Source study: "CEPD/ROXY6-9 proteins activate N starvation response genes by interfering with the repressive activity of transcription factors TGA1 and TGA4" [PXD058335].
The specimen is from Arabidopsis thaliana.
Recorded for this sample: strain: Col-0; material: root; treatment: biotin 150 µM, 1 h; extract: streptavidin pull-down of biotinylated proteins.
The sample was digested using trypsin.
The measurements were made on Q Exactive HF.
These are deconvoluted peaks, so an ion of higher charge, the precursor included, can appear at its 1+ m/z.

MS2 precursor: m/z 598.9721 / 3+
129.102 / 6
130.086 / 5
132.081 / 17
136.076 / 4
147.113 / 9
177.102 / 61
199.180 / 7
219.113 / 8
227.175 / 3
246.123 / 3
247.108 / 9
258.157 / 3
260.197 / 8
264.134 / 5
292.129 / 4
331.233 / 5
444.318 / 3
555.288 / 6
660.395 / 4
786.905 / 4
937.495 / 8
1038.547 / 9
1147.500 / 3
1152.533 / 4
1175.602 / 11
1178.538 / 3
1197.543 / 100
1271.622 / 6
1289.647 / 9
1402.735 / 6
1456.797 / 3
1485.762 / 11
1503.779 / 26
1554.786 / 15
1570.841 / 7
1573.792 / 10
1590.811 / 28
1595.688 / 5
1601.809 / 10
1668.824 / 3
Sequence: [Carbamidomethyl]-FSTLNHTNYSELALK (prob. 0.80)
Precursor neutral mass: 1793.894 Da
Labelled peaks: 147.113 = y1 | 260.197 = y2 | 331.233 = y3 | 444.318 = y4 | 660.395 = y6 | 937.495 = y8 | 1038.547 = y9 | 1175.602 = y10 | 1289.647 = y11 | 1402.735 = y12 | 1503.779 = y13 | 1590.811 = y14 | 292.129 = b2 | 129.102 = y1-H2O | 130.086 = y1-NH3 | 1485.762 = y13-H2O | 1573.792 = y14-NH3 | 786.905 = y14-H2O++ | 177.102 = a1 | 264.134 = a2 | 136.076 = imm(Y)